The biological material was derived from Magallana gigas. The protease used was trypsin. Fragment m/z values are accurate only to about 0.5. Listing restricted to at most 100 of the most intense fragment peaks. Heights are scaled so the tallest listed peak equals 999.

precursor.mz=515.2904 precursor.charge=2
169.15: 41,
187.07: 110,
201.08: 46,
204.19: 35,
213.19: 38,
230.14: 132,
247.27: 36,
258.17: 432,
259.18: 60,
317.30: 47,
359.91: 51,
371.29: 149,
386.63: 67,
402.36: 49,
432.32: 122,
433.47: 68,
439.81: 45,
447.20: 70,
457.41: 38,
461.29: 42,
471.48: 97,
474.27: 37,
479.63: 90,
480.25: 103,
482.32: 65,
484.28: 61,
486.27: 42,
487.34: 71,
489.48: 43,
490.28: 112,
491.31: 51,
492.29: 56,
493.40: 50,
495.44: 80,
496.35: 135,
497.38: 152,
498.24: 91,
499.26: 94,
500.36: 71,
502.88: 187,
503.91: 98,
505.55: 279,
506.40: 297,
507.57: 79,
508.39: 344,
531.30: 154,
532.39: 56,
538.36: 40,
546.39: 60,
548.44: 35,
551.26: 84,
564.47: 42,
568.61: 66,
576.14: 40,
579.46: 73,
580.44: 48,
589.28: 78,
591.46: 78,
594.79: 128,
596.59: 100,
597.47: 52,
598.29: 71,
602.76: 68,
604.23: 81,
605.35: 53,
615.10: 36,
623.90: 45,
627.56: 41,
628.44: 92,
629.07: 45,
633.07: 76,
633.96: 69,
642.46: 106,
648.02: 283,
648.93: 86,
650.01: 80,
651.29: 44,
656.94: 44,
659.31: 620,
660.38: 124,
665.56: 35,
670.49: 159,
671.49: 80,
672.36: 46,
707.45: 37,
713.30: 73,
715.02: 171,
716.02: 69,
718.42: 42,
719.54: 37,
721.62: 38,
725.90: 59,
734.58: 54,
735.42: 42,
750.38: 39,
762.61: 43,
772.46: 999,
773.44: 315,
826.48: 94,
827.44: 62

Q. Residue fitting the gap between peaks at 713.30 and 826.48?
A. A difference of 113.18 is observed; it matches leucine or isoleucine (L/I), residue mass 113.08.

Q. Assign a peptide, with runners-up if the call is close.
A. AWLQVDLGK, firm

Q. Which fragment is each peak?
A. 204.19 [y2], 230.14 [a2], 258.17 [b2], 317.30 [y3], 371.29 [b3], 432.32 [y4], 482.32 [b4-NH3], 499.26 [b4], 506.40 [p-H2O^2], 531.30 [y5], 532.39 [y5 iso1], 598.29 [b5], 659.31 [y6], 660.38 [y6 iso1], 713.30 [b6], 772.46 [y7], 773.44 [y7 iso1], 826.48 [b7], 827.44 [b7 iso1]

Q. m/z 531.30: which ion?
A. The peak at m/z 531.30 is assigned to y5, which represents the last 5 residues (VDLGK), charge 1+.

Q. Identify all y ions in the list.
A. y2, y3, y4, y5, y6 and y7.